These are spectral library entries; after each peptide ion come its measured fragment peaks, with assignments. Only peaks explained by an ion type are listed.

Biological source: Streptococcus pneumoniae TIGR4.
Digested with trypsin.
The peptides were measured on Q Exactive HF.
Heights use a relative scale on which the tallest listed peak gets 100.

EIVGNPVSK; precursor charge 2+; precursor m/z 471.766
70.066 9 P immonium
72.081 100 V immonium
86.097 52 L/I immonium
102.055 12 a1
130.086 12 y1-NH3
147.112 20 y1
169.132 14 internal PV-CO
197.129 62 internal PV
215.139 100 a2
234.145 27 y2
243.134 16 b2
271.141 10 internal VGN
284.161 10 internal PVS
368.193 12 internal VGNP
430.268 59 y4
601.330 35 y6
700.399 21 y7
Conf.: 0.99